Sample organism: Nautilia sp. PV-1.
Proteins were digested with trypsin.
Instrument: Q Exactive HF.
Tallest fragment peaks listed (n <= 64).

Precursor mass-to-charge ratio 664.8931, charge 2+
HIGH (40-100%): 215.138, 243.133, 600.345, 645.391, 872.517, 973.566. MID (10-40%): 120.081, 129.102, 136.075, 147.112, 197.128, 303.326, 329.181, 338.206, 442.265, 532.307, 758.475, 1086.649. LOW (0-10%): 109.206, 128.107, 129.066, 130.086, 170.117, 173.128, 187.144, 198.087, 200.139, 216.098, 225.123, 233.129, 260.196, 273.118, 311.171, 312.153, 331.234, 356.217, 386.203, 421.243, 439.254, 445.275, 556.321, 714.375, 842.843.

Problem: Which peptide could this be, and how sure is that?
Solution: {"EILTNLLSNAIK": "99%"}

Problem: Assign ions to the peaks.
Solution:
* 129.102 = y1-H2O
* 130.086 = y1-NH3
* 147.112 = y1
* 198.087 = internal TN-H2O
* 215.138 = a2
* 216.098 = internal TN
* 225.123 = b2-H2O
* 243.133 = b2
* 260.196 = y2
* 273.118 = internal SNA
* 311.171 = internal LTN-H2O
* 329.181 = internal LTN
* 331.234 = y3
* 338.206 = b3-H2O
* 356.217 = b3
* 386.203 = internal LSNA
* 439.254 = b4-H2O
* 442.265 = internal ILTN
* 445.275 = y4
* 532.307 = y5
* 645.391 = y6
* 758.475 = y7
* 872.517 = y8
* 973.566 = y9
* 1086.649 = y10

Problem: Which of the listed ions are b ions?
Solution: b2 and b3.

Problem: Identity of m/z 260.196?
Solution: m/z 260.196: y2, the last 2 residues (IK), charge 1+.